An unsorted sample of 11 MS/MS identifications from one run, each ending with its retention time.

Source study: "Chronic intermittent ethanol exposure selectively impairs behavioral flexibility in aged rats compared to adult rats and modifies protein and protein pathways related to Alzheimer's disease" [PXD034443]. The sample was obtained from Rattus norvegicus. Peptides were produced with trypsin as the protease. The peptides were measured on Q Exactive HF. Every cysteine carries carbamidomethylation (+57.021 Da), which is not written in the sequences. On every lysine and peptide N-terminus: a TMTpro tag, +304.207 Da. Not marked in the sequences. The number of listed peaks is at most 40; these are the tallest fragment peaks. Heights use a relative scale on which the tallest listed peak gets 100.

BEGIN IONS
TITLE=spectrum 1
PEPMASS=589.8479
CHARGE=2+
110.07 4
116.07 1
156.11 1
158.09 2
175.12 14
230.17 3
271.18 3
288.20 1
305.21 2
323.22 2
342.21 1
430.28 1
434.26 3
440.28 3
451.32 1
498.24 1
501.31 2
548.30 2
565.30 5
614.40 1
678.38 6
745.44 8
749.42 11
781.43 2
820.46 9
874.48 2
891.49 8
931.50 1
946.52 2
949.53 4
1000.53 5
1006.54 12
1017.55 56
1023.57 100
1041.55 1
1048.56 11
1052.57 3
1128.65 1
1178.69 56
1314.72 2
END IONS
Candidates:
* EMLAAALR [secure, 99%]
Ion assignments: precursor 1178.69 | y(1) 175.12 | b(4) 749.42 | b(5) 820.46 | y(7) 745.44 | b(6) 891.49 | b(3) 678.38 | b(2) 565.30 | b(1) 434.26 | y(2)-NH3 271.18 | y(1)-NH3 158.09 | intact tag 305.21 | y(5) 501.31 | y(6) 614.40 | y(3)-NH3 342.21 | y(4) 430.28 | y(2) 288.20
tR = 72.4 min

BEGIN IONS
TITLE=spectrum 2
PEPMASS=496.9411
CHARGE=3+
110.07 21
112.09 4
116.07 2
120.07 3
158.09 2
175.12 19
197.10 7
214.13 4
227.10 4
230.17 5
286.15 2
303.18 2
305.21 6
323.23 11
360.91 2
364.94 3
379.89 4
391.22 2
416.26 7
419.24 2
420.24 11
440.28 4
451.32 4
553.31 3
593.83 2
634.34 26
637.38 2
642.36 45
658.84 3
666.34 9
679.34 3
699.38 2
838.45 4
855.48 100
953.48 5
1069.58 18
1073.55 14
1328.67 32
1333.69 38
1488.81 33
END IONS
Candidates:
* DVDGRPEIQR [secure, 99%]
Ion assignments: y(7) 855.48 | y(5) 642.36 | precursor 1488.81 | b(3) 634.34 | y(1) 175.12 | y(9) 1069.58 | b(7) 1073.55 | b(1) 420.24 | y(3) 416.26 | intact tag 305.21 | y(8)-NH3 953.48 | internal PE 227.10 | immonium R-NH3 112.09 | internal GR 214.13 | y(7)-NH3 838.45 | y(1)-NH3 158.09 | y(6)-NH3^2 391.22 | y(2)-NH3 286.15 | y(7)-H2O^2 419.24 | y(2) 303.18 | b(8)^2 593.83
tR = 31.4 min

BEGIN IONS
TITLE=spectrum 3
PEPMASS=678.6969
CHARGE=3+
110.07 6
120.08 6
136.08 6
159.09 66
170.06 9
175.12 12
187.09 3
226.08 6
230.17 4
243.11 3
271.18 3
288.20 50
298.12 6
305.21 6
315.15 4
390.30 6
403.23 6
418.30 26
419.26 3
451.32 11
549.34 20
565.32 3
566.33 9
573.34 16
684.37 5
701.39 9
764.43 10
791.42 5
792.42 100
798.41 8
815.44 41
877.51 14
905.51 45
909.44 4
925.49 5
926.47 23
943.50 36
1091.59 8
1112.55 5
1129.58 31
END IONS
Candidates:
* IMENIWQNQGLDLR [secure, 99%]
Ion assignments: b(4) 792.42 | immonium W 159.09 | y(2) 288.20 | b(5) 905.51 | y(7) 815.44 | y(8) 943.50 | y(9) 1129.58 | b(1) 418.30 | y(8)-NH3 926.47 | b(2) 549.34 | y(5) 573.34 | a(5) 877.51 | y(1) 175.12 | a(4) 764.43 | y(6) 701.39 | b(6) 1091.59 | y(7)-NH3 798.41 | y(3) 403.23 | a(1) 390.30 | intact tag 305.21 | y(8)-H2O 925.49 | y(9)-NH3 1112.55 | y(6)-NH3 684.37 | internal WQ 315.15 | internal QN 243.11 | y(2)-NH3 271.18
tR = 97.5 min

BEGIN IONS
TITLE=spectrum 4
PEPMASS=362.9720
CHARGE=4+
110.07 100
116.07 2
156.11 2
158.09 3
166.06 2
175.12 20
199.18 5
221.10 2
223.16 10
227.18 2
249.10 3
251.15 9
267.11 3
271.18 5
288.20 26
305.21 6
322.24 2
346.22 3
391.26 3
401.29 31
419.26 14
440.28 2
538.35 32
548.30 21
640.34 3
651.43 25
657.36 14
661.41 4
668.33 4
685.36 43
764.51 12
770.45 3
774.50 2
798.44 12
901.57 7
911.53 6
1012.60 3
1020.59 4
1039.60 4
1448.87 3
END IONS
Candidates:
* NEHILHLLR [secure, 99%]
Ion assignments: immonium H 110.07 | b(3) 685.36 | y(4) 538.35 | y(3) 401.29 | y(2) 288.20 | y(5) 651.43 | b(2) 548.30 | y(1) 175.12 | b(1) 419.26 | a(3) 657.36 | b(4) 798.44 | y(6) 764.51 | internal HI-CO 223.16 | internal HI 251.15 | y(7) 901.57 | intact tag 305.21 | b(5) 911.53 | internal IL-CO 199.18 | y(2)-NH3 271.18 | b(3)-NH3 668.33 | internal EH-H2O 249.10 | y(1)-NH3 158.09 | precursor 1448.87 | y(8)-H2O 1012.60 | a(4) 770.45 | internal EH 267.11 | a(1) 391.26 | internal IL 227.18
tR = 48.6 min

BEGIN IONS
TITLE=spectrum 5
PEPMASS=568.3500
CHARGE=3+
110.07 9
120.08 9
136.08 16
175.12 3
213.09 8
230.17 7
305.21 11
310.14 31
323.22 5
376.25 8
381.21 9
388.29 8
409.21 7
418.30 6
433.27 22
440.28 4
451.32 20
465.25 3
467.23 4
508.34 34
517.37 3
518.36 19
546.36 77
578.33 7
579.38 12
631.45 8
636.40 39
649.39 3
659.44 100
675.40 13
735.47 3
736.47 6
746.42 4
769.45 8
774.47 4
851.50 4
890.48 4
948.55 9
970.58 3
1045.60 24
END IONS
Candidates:
* AGILPPDVGAGK [secure, 99%]
Ion assignments: b(4) 659.44 | b(3) 546.36 | y(4) 636.40 | y(2) 508.34 | internal PPD 310.14 | b(2) 433.27 | y(1) 451.32 | a(3) 518.36 | y(3) 579.38 | intact tag 305.21 | b(1) 376.25 | internal PD 213.09 | a(4) 631.45 | internal PPDV 409.21 | y(5) 735.47
tR = 78.4 min

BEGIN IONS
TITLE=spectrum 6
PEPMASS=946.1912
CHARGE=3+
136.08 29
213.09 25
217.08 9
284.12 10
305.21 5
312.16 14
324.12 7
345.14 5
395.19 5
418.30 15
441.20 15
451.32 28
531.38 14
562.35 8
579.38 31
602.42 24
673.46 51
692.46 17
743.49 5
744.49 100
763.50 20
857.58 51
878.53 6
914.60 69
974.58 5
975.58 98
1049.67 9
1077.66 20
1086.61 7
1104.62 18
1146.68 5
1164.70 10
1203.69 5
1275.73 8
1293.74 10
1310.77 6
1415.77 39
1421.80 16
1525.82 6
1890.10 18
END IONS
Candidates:
* LLAAALGYSEQPDVEPDALQK [secure, 99%]
Ion assignments: b(5) 744.49 | y(6) 975.58 | b(7) 914.60 | b(6) 857.58 | b(4) 673.46 | y(10) 1415.77 | y(2) 579.38 | immonium Y 136.08 | y(1) 451.32 | internal PD 213.09 | b(3) 602.42 | b(8) 1077.66 | y(4) 763.50 | y(7) 1104.62 | y(3) 692.46 | b(11) 1421.80 | internal PDVE 441.20 | b(1) 418.30 | b(2) 531.38 | internal PDV 312.16 | internal PDA 284.12 | b(10) 1293.74 | b(9) 1164.70 | internal SE 217.08 | a(8) 1049.67 | y(2)-NH3 562.35 | b(10)-H2O 1275.73 | y(7)-H2O 1086.61 | y(5) 878.53 | y(11)-H2O 1525.82 | internal SEQ 345.14 | b(9)-H2O 1146.68 | intact tag 305.21 | y(8) 1203.69
tR = 102.0 min

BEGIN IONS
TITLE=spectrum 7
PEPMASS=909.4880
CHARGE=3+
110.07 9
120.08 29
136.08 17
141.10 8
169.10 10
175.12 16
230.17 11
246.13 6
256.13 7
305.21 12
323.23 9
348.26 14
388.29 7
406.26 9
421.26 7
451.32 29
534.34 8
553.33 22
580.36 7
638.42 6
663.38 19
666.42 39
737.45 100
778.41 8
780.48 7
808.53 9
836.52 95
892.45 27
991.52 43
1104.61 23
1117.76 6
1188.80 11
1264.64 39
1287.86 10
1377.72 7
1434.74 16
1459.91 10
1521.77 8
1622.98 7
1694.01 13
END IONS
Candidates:
* TFIAVPASNSGLCIVNDELFVR [secure, 99%]
Ion assignments: b(4) 737.45 | b(5) 836.52 | y(8) 991.52 | b(3) 666.42 | y(10) 1264.64 | immonium F 120.08 | y(7) 892.45 | y(9) 1104.61 | b(2) 553.33 | y(5) 663.38 | y(12) 1434.74 | y(1) 175.12 | intact tag 305.21 | internal PA 169.10 | b(1) 406.26 | a(5) 808.53 | y(13) 1521.77 | y(6) 778.41 | internal PA-CO 141.10 | y(4) 534.34 | y(11) 1377.72 | y(3) 421.26 | internal PAS 256.13 | a(3) 638.42
tR = 105.1 min

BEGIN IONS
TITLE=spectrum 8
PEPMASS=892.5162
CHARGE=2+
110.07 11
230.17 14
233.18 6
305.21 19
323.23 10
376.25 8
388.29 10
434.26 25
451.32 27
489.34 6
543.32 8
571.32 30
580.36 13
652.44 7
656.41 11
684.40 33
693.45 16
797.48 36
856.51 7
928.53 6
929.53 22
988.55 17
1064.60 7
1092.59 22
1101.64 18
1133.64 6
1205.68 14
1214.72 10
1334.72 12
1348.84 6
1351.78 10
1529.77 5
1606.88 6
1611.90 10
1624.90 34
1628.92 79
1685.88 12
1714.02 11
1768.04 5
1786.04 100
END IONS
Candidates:
* EHLLMYLEK [secure, 99%]
Ion assignments: b(4) 797.48 | b(3) 684.40 | b(2) 571.32 | y(1) 451.32 | b(1) 434.26 | intact tag 305.21 | y(3) 693.45 | y(2) 580.36 | a(3) 656.41 | immonium H 110.07 | a(2) 543.32 | y(4) 856.51 | b(5) 928.53
tR = 79.9 min

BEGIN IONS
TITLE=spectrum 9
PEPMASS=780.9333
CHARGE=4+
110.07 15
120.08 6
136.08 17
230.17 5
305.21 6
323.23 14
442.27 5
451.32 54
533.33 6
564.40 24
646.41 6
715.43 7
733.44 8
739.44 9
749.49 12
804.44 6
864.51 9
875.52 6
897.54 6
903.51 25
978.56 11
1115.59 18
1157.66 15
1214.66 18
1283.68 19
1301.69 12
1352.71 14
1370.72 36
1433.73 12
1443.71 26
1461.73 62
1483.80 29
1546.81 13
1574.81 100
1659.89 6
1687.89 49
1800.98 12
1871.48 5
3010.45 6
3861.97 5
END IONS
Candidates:
* HHPQVPDVSCLILATGLNDGQIK [secure, 99%]
Ion assignments: b(11) 1574.81 | b(10) 1461.73 | y(1) 451.32 | b(12) 1687.89 | b(10)-H2O 1443.71 | b(5) 903.51 | y(2) 564.40 | b(9)-H2O 1283.68 | b(8) 1214.66 | b(7) 1115.59 | immonium H 110.07 | a(11) 1546.81 | y(4) 749.49 | b(13) 1800.98 | b(9) 1301.69 | a(10) 1433.73 | y(6) 978.56 | y(5) 864.51 | intact tag 305.21 | a(5) 875.52 | a(12) 1659.89 | b(4) 804.44 | b(1) 442.27
tR = 89.2 min

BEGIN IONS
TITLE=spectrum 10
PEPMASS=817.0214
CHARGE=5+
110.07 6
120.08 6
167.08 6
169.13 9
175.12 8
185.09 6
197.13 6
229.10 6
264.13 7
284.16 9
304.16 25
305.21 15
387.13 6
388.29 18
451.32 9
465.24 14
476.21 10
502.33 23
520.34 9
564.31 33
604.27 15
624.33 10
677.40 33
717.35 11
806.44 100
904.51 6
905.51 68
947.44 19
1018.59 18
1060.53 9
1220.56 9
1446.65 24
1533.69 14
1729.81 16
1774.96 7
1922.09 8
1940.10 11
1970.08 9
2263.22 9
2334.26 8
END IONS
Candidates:
* CVLEVISDSLSKPSPMPVSPECLETLQGDER [secure, 99%]
Ion assignments: b(4) 806.44 | b(5) 905.51 | b(2) 564.31 | b(3) 677.40 | y(2) 304.16 | y(12) 1446.65 | internal SK-H2O 502.33 | y(8) 947.44 | b(6) 1018.59 | y(15) 1729.81 | intact tag 305.21 | y(5) 604.27 | y(13) 1533.69 | b(1) 465.24 | b(12) 1940.10 | y(6) 717.35 | y(4) 476.21 | y(9) 1060.53 | internal PV-CO 169.13 | y(10) 1220.56 | internal SK 520.34 | internal PVS 284.16 | y(1) 175.12 | b(12)-H2O 1922.09 | b(16)-H2O 2334.26 | internal PS 185.09 | internal PS-H2O 167.08 | internal PEC 387.13 | internal PM 229.10 | internal PV 197.13
tR = 103.7 min

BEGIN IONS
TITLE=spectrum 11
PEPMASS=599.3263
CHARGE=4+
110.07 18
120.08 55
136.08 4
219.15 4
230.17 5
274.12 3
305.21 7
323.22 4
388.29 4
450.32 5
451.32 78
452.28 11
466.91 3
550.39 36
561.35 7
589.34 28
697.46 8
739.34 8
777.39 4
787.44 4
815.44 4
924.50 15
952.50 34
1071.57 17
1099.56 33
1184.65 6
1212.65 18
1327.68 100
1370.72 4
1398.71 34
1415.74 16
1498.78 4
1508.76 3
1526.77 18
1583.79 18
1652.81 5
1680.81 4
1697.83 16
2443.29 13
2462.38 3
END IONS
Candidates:
* FHPEHFLDAQGNFVK [secure, 99%]
Ion assignments: b(8) 1327.68 | y(1) 451.32 | immonium F 120.08 | y(2) 550.39 | b(5) 952.50 | b(9) 1398.71 | b(6) 1099.56 | b(2) 589.34 | b(7) 1212.65 | b(11) 1583.79 | b(10) 1526.77 | immonium H 110.07 | a(6) 1071.57 | b(12) 1697.83 | a(5) 924.50 | b(1) 452.28 | y(3) 697.46 | internal PEHFLD 739.34 | a(2) 561.35 | intact tag 305.21 | a(7) 1184.65 | b(4) 815.44 | b(12)-NH3 1680.81 | a(4) 787.44 | a(10) 1498.78 | a(9) 1370.72 | b(10)-H2O 1508.76 | b(9)^3 466.91
tR = 74.3 min